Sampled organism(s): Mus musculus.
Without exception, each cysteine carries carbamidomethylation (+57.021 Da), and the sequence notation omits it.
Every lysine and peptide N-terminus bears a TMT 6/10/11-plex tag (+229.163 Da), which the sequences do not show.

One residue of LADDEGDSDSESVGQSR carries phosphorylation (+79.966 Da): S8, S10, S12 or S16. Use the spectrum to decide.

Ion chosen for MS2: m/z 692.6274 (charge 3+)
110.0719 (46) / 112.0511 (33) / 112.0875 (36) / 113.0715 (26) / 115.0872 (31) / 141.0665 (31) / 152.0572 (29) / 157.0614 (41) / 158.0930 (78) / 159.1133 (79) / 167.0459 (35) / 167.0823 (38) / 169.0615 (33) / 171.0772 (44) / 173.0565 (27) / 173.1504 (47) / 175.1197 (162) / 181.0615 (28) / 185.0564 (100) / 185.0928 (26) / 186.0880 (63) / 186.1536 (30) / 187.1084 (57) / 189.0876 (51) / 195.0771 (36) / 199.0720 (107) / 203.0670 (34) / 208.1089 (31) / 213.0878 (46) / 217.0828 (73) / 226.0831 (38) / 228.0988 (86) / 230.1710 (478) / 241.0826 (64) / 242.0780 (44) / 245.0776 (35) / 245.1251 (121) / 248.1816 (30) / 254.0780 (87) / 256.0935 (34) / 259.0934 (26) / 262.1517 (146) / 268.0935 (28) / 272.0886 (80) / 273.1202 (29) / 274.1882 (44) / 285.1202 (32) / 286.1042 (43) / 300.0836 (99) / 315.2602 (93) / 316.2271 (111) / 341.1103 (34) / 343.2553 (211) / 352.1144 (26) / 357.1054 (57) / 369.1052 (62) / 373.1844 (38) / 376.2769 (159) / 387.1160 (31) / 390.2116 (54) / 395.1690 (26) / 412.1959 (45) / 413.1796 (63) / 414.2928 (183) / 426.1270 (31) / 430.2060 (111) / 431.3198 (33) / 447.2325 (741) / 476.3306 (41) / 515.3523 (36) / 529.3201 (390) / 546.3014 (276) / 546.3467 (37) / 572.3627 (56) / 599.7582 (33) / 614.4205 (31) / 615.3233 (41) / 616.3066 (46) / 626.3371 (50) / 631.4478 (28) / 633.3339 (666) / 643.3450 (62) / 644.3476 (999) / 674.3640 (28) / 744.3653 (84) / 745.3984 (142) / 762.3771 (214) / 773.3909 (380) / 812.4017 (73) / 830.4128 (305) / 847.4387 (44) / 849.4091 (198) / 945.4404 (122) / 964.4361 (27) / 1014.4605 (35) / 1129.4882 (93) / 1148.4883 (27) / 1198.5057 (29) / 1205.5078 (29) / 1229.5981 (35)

The modification sits at S8, so the peptide is LADDEGDS(ph)DSESVGQSR. Ion evidence (y8 at 849.4091 and y9 at 964.4361) fits S8, not S10. y6 at 633.3339, y7 at 762.3771 and y8 at 849.4091 can be matched with the modification on S8, but not with it on S12. The ion evidence from y4 at 447.2325, y5 at 546.3014 and y6 at 633.3339 matches a modified S8 and not a modification on S16.

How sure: confident, 99%
Fragment matches: 175.1197: y1, 262.1517: y2, 390.2116: y3, 447.2325: y4, 546.3014: y5, 633.3339: y6, 762.3771: y7, 849.4091: y8, 964.4361: y9, 343.2553: b1, 414.2928: b2, 529.3201: b3, 644.3476: b4, 773.3909: b5, 830.4128: b6, 945.4404: b7, 158.0930: y1-NH3, 245.1251: y2-NH3, 373.1844: y3-NH3, 430.2060: y4-NH3, 615.3233: y6-H2O, 616.3066: y6-NH3, 744.3653: y7-H2O, 1148.4883: y11-H3PO4, 1205.5078: y12-H3PO4, 626.3371: b4-H2O, 812.4017: b6-H2O, 1014.4605: b8-H3PO4, 1129.4882: b9-H3PO4, 315.2602: a1, 745.3984: a5, 159.1133: int(SV-CO), 173.0565: int(GD), 185.0564: int(DS-H2O), 186.0880: int(GQ), 187.1084: int(SV), 189.0876: int(SE-CO), 199.0720: int(SE-H2O), 203.0670: int(DS), 217.0828: int(SE), 245.0776: int(DE), 273.1202: int(GQS), 112.0875: imm(R-NH3), 230.1710: tag ion